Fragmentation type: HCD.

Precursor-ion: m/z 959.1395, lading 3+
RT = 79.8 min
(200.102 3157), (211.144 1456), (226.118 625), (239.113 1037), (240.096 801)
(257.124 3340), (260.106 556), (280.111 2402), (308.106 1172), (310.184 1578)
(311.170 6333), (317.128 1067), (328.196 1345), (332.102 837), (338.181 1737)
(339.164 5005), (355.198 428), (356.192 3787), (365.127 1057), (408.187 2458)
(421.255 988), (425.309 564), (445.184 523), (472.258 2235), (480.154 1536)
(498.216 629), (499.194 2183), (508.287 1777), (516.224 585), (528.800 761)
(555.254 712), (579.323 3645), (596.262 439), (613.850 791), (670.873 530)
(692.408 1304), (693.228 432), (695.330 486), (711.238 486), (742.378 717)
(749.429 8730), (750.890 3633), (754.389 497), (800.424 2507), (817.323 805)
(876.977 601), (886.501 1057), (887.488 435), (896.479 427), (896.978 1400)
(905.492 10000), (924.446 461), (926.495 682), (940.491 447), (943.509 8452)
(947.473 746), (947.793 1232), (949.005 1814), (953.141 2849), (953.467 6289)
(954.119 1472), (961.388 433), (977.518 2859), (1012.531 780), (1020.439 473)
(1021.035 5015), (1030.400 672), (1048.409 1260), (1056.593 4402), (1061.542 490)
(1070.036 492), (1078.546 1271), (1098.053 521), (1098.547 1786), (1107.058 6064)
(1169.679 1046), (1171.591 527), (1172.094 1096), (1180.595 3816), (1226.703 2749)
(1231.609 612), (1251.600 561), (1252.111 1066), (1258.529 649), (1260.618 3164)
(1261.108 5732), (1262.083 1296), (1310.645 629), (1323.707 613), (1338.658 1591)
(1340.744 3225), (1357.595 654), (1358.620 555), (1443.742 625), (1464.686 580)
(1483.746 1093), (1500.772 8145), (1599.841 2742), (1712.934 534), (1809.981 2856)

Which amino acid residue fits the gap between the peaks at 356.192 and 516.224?
The gap amounts to 160.032; the matching residue is cysteine (C) with carbamidomethylation at residue mass 160.031.

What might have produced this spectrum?
QAGVC[+57.0215]FGDSGSPLVC[+57.0215]NGLIHGIASFVRG
Estimated confidence: confident, 98%

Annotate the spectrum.
b2 200.102
PL internal 211.144
b3-18 239.113
b3-17 240.096
b3 257.124
VC[+57.0215] internal 260.106
C[+57.0215]F-28 internal 280.111
C[+57.0215]F internal 308.106
GVC[+57.0215] internal 317.128
a4 328.196
C[+57.0215]NG internal 332.102
b4-18 338.181
b4-17 339.164
GSPL internal 355.198
b4 356.192
C[+57.0215]FG internal 365.127
GLIH internal 421.255
C[+57.0215]NGL internal 445.184
y9^2+ 472.258
C[+57.0215]FGD internal 480.154
b5-18 498.216
b5-17 499.194
b5 516.224
y10^2+ 528.800
y12^2+ 613.850
y13^2+ 670.873
y14-17^2+ 742.378
y7 749.429
y14^2+ 750.890
y15^2+ 800.424
b8-18 817.323
y17-18^2+ 896.479
y17-17^2+ 896.978
y17^2+ 905.492
y18-17^2+ 940.491
y9 943.509
y18^2+ 949.005
p-18^3+ 953.141
p-17^3+ 953.467
b10-18 961.388
y19^2+ 977.518
y20-17^2+ 1012.531
y20^2+ 1021.035
b11-18 1048.409
y10 1056.593
y21-17^2+ 1070.036
y21^2+ 1078.546
y22-18^2+ 1098.053
y22-17^2+ 1098.547
y22^2+ 1107.058
y11 1169.679
y23-18^2+ 1171.591
y23-18^2+ M+1 1172.094
y23^2+ 1180.595
y12 1226.703
y24-18^2+ 1251.600
y24-18^2+ M+1 1252.111
y24^2+ 1260.618
y13-17 1323.707
y26^2+ 1338.658
y13 1340.744
y14-17 1483.746
y14 1500.772
y15 1599.841
y16 1712.934
y17 1809.981

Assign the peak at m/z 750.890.
At m/z 750.890 the ion is y14^2+, which denotes the last 14 residues (CNGLIHGIASFVRG), charge 2+.

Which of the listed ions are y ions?
y7, y9, y10, y11, y12, y13, y14, y15, y16, y17, y18, y19, y20, y21, y22, y23, y24 and y26.

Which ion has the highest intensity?
Ion y17^2+ is the peak at m/z 905.492: the last 17 residues (PLVCNGLIHGIASFVRG), charge 2+.